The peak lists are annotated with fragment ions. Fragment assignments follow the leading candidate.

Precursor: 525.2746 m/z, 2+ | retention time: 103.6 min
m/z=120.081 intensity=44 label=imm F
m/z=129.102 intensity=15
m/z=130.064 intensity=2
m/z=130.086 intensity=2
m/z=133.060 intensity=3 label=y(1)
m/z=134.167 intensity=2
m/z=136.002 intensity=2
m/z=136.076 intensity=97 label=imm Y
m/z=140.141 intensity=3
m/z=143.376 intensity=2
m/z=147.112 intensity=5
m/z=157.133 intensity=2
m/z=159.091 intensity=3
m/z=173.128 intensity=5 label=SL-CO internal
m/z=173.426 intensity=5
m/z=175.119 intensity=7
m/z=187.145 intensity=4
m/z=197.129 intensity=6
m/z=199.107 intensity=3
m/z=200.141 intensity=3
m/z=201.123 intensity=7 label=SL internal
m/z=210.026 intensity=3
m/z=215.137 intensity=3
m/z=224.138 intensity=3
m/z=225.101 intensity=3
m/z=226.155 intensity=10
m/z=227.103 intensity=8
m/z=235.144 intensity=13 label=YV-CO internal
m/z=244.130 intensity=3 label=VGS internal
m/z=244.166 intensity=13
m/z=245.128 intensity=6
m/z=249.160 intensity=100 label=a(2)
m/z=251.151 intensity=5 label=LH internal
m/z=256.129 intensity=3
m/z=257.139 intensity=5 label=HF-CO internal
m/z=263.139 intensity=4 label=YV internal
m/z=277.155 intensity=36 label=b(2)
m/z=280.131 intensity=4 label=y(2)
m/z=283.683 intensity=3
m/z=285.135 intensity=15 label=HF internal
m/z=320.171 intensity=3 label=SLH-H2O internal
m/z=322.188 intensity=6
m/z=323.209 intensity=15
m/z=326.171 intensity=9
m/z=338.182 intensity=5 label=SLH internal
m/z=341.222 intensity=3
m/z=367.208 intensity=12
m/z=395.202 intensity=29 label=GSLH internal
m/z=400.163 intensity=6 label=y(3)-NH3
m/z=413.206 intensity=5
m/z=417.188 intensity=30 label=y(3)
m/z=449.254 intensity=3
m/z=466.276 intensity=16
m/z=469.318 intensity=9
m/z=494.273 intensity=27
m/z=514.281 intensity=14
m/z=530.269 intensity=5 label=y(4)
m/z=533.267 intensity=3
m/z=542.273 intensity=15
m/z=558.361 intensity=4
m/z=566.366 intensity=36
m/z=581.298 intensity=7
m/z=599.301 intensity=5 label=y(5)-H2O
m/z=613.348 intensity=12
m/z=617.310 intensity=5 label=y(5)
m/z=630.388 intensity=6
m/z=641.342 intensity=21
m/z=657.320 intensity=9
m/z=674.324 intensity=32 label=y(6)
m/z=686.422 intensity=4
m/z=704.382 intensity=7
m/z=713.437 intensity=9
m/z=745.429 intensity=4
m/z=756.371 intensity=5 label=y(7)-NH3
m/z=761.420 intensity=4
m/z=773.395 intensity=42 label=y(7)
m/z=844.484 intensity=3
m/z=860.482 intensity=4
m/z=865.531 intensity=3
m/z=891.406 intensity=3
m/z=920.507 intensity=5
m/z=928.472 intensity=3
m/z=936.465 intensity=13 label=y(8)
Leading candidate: LYVGSLHFN
Probability correct: 0.99
Other candidates: nothing close
Bonds covered: 8 of 8
Order not fixed by the main ion series: none

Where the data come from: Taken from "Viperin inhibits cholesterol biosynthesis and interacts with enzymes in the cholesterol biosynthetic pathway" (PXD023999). Sampled organism(s): Homo sapiens. The study asks how the antiviral protein viperin affects cholesterol biosynthesis and which proteins it binds. FLAG-tagged viperin or empty vector was expressed in HEK293T cells, and anti-FLAG immunoprecipitates were analysed by label-free proteomics in triplicate to define the viperin interactome. The protease here was trypsin. Instrument and fragmentation method: Orbitrap Fusion, HCD.